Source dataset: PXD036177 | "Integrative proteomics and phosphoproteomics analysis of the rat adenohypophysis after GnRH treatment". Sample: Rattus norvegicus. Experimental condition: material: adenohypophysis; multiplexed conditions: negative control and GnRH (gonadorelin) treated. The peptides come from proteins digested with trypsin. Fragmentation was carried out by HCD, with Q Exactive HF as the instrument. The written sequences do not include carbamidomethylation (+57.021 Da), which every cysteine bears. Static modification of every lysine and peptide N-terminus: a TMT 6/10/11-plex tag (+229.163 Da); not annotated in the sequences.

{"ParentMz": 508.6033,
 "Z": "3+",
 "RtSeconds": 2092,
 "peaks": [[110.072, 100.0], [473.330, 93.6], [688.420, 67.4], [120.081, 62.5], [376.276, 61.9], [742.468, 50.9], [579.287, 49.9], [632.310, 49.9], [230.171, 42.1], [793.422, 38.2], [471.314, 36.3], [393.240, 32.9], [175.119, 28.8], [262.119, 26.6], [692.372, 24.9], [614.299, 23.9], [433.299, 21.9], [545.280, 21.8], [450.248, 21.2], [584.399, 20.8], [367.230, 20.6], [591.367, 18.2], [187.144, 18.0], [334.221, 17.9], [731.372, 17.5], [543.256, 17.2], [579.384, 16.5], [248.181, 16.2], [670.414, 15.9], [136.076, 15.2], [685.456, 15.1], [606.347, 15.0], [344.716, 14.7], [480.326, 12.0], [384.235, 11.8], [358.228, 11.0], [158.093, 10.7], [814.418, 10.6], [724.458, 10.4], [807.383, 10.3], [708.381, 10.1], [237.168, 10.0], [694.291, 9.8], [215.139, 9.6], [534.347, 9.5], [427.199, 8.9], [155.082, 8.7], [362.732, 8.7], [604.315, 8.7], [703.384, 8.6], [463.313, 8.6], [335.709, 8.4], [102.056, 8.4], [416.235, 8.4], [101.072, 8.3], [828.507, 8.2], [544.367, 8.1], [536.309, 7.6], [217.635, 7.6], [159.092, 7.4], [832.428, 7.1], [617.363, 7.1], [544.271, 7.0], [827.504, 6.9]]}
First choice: GEESVTLEQFR
Probability correct: 99%
Formula: C63[13C]4H107N16[15N]O23
Precursor error: +3.3 ppm
Explained intensity: 33%
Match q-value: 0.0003
Source protein: Zinc finger ZZ-type and EF-hand domain containing 1 (Zzef1, D3ZG78)
Measured neutral mass: 1522.788 Da
Order not fixed by the main ion series: G1-E2, Q9-F10
Labelled peaks:
- y1, 175.119
- y3, 450.248
- y4, 579.287
- y5, 692.372
- y6, 793.422
- b2, 416.235
- b3, 545.280
- b4, 632.310
- b5, 731.372
- b6, 832.428
- y1-NH3, 158.093
- b4-H2O, 614.299
- b6-H2O, 814.418
- a4, 604.315
- a5, 703.384
- immonium Q, 101.072
- immonium E, 102.056
- immonium F, 120.081
- tag ion, 230.171